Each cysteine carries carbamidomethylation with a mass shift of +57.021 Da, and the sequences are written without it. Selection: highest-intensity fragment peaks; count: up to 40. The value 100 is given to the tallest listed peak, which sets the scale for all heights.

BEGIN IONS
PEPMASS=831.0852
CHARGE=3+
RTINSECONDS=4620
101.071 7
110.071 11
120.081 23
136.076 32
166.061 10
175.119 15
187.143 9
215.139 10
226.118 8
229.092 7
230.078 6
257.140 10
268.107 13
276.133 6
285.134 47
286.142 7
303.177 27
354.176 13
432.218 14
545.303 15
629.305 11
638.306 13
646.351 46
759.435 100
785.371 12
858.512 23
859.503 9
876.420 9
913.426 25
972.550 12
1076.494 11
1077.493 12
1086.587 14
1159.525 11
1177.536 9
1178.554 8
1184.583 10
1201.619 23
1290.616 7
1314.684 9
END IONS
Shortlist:
* FHPQQFQYTLDNNVLTLEQR | 0.99
Modifications: none
Elemental formula: C112H167N31O34
From protein: Phytanoyl-CoA dioxygenase, peroxisomal (PHYH, O14832)
Position in protein: 39-58
Observed mass: 2490.234 Da
Residues whose order the peaks leave open: F1-H2, P3-Q5, N13-V14
Matched peaks: immonium Q = 101.071; immonium H = 110.071; immonium F = 120.081; immonium Y = 136.076; y1 = 175.119; internal TL-CO = 187.143; internal TL = 215.139; internal PQ = 226.118; internal NN = 229.092; internal DN = 230.078; a2 = 257.140; internal QF = 276.133; b2 = 285.134; y2 = 303.177; internal PQQ = 354.176; y3 = 432.218; y4 = 545.303; internal PQQFQ = 629.305; b5 = 638.306; y5 = 646.351; y6 = 759.435; b6 = 785.371; b7 = 913.426; y8 = 972.550; b8 = 1076.494; b8 M+1 = 1077.493; y9 = 1086.587; b9-H2O = 1159.525; b9 = 1177.536; y10-NH3 = 1184.583; y10 = 1201.619; b10 = 1290.616

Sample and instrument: The biological source of the sample is Homo sapiens. Fragmentation method: HCD.